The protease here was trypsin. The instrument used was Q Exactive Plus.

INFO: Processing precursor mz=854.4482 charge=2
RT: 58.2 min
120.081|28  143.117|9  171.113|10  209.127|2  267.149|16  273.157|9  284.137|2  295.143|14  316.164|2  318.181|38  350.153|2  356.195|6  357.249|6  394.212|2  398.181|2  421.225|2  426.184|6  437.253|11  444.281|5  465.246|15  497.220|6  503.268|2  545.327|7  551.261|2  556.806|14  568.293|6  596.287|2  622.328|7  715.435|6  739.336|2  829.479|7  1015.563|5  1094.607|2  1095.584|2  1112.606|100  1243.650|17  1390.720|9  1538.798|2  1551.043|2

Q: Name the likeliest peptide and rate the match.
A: AVFFMPWNGITSPIK
ID confidence: high
Not ruled out: nothing close

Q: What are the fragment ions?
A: 1112.606 y10 | 318.181 b3 | 120.081 imm F | 1243.650 y11 | 267.149 int(FF-28) | 465.246 b4 | 295.143 int(FF) | 556.806 y10^2 | 437.253 a4 | 171.113 b2 | 143.117 a2 | 1390.720 y12 | 829.479 y8 | 622.328 y11^2 | 545.327 y5 | 426.184 int(FFM) | 568.293 a5 | 357.249 y3 | 715.435 y7 | 444.281 y4 | 1015.563 y9 | 596.287 b5 | 1095.584 y10-17 | 398.181 int(PWN) | 1094.607 y10-18 | 394.212 int(VFF) | 284.137 int(PW)

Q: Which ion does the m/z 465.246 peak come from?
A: That peak, m/z 465.246, is b4: the first 4 residues (AVFF), charge 1+.

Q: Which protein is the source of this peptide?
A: GH26 domain-containing protein (NEZAVI_LOCUS687, A0A9P0E6F0), residues 341 to 355; number of other genes with the same peptide: 2.

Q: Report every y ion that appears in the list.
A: y3, y4, y5, y7, y8, y9, y10, y11 and y12.

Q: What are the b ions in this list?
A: b2, b3, b4 and b5.